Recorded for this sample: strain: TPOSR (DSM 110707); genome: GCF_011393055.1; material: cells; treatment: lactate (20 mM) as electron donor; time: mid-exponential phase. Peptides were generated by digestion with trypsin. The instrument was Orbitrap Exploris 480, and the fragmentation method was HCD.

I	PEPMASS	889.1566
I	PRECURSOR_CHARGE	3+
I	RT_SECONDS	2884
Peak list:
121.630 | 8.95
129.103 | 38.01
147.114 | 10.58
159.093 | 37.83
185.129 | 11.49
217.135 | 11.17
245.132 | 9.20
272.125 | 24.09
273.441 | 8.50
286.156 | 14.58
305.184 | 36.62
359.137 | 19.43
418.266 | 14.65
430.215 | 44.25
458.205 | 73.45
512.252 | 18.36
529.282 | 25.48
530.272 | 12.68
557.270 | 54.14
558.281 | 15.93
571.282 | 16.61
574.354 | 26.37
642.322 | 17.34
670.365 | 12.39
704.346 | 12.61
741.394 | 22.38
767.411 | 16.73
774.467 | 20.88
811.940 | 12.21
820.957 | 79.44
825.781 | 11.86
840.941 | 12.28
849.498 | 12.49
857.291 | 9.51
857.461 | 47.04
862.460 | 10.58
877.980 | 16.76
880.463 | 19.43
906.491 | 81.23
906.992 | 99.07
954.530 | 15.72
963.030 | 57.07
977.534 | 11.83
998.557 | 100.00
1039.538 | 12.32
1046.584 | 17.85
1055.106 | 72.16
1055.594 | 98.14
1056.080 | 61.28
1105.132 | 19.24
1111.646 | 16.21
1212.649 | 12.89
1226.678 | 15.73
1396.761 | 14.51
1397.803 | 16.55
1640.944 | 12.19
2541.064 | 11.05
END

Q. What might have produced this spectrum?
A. VGDWVIAIGNPFGLDHTVTVGVISAK (prob. 0.99)

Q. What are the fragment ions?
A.
m/z 998.557: y20 2+
m/z 906.992: y18 2+ M+1
m/z 906.491: y18 2+
m/z 820.957: y16 2+
m/z 458.205: b4
m/z 1055.106: y21 2+
m/z 963.030: y19 2+
m/z 557.270: b5
m/z 129.103: a2
m/z 159.093: imm W
m/z 305.184: y3
m/z 574.354: y6
m/z 529.282: a5
m/z 272.125: b3
m/z 741.394: b7
m/z 774.467: y8
m/z 359.137: int GDW
m/z 1046.584: y21-NH3 2+
m/z 877.980: y17 2+
m/z 1111.646: y11
m/z 1226.678: y12
m/z 954.530: y19-NH3 2+
m/z 418.266: y4
m/z 286.156: int WV
m/z 1396.761: y14
m/z 670.365: b6
m/z 811.940: y16-H2O 2+
m/z 185.129: int IA
m/z 147.114: y1

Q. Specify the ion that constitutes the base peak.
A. m/z 998.557 corresponds to y20 2+, i.e. the last 20 residues (AIGNPFGLDHTVTVGVISAK), charge 2+.